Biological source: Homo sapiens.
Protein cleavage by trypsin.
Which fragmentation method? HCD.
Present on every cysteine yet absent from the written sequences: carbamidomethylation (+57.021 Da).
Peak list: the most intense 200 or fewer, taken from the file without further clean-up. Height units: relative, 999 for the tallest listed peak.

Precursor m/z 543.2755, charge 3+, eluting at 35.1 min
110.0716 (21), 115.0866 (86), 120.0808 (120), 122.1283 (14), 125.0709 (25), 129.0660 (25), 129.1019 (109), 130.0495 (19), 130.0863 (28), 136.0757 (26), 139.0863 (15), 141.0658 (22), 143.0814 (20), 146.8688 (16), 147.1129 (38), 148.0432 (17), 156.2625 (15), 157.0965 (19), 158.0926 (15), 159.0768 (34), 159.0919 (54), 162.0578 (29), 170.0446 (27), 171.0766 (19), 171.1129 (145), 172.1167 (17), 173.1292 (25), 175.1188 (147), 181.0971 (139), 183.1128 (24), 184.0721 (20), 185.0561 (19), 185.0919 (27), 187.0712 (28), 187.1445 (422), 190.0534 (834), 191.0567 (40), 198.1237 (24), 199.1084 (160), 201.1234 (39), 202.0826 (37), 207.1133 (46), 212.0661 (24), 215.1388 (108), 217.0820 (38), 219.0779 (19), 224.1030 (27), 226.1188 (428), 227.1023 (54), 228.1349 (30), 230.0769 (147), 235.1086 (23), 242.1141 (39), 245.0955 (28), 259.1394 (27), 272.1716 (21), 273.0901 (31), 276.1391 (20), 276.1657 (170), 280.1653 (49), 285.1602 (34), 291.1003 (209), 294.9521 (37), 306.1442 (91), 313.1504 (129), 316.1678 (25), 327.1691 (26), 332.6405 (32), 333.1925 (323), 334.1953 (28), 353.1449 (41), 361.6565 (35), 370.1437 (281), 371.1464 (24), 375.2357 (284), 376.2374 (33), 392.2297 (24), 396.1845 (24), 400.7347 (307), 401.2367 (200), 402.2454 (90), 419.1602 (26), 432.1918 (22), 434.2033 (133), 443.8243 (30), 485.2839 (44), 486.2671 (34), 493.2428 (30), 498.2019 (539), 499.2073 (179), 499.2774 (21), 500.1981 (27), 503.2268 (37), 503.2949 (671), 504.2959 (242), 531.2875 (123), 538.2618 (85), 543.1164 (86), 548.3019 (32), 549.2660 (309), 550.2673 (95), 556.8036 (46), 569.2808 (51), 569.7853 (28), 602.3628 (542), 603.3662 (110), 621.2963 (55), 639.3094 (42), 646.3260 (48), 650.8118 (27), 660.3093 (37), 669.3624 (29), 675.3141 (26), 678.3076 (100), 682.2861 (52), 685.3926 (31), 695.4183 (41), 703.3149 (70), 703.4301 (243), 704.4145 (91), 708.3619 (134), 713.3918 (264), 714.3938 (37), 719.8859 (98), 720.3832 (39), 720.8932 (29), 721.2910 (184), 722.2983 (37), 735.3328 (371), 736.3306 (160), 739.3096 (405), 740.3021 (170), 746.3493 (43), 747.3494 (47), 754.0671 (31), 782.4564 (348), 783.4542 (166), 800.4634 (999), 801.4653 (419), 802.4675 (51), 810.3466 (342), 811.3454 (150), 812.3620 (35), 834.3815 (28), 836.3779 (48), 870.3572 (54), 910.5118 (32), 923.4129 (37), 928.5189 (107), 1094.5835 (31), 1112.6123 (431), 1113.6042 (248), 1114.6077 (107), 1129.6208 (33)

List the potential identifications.
- (+42.01)-M(+15.99)TPQPSGAPTVQVTR (prob. 0.99)

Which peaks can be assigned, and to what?
175.1188 is y_1; 276.1657 is y_2; 375.2357 is y_3; 503.2949 is y_4; 602.3628 is y_5; 800.4634 is y_7; 400.7347 is y_7^2; 928.5189 is y_9; 1112.6123 is y_11; 556.8036 is y_11^2; 669.3624 is y_13^2; 719.8859 is y_14^2; 190.0534 is b_1; 291.1003 is b_2; 158.0926 is y_1-17; 259.1394 is y_2-17; 485.2839 is y_4-18; 486.2671 is y_4-17; 685.3926 is y_6-18; 782.4564 is y_7-18; 910.5118 is y_9-18; 499.2774 is y_10-18^2; 1094.5835 is y_11-18; 227.1023 is b_2-64; 273.0901 is b_2-18; 370.1437 is b_3-18; 498.2019 is b_4-18; 549.2660 is b_5-64; 682.2861 is b_6-18; 739.3096 is b_7-18; 810.3466 is b_8-18; 162.0578 is a_1; 129.0660 is int(GA); 157.0965 is int(PS-28); 171.1129 is int(TP-28); 173.1292 is int(TV-28); 181.0971 is int(TP-18); 183.1128 is int(TV-18); 185.0919 is int(PS); 198.1237 is int(PQ-28); 199.1084 is int(TP); 201.1234 is int(TV); 224.1030 is int(PSG-18); 226.1188 is int(PQ); 228.1349 is int(VQ); 242.1141 is int(PSG); 313.1504 is int(QPS); 327.1691 is int(TPQ); 538.2618 is int(PQPSGA); 172.1167 is int(TP-28) isotope; 191.0567 is b_1 isotope; 371.1464 is b_3-18 isotope; 376.2374 is y_3 isotope; 401.2367 is y_7^2 isotope; 499.2073 is b_4-18 isotope; 504.2959 is y_4 isotope; 550.2673 is b_5-64 isotope; 603.3662 is y_5 isotope; 720.3832 is y_14^2 isotope; 783.4542 is y_7-18 isotope; 801.4653 is y_7 isotope; 802.4675 is y_7 2nd isotope; 811.3454 is b_8-18 isotope